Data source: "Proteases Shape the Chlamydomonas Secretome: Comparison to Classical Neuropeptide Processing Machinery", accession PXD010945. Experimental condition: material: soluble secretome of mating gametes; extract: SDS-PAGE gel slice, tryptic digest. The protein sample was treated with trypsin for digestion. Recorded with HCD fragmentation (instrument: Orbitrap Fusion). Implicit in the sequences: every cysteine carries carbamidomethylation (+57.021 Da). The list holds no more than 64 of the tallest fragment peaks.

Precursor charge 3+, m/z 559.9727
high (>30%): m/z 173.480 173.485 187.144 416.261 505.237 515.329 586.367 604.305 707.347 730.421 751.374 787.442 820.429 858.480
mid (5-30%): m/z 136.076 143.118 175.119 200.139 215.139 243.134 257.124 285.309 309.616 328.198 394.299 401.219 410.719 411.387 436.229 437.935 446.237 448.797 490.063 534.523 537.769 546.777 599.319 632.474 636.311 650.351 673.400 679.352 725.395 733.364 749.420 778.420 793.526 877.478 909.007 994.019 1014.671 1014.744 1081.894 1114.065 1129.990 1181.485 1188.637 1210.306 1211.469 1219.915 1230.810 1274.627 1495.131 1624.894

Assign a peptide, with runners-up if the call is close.
AVGHAAEALAGGSAVVAAR [near certain]

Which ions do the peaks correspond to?
a2	143.118
y1	175.119
a3	200.139
y7-H2O²⁺	328.198
b9²⁺	410.719
y4	416.261
b5	436.229
b10²⁺	446.237
y5	515.329
b13-H2O²⁺	537.769
b13²⁺	546.777
y6	586.367
b7	636.311
y7	673.400
a8	679.352
b8	707.347
y8	730.421
y9	787.442
b9	820.429
y10	858.480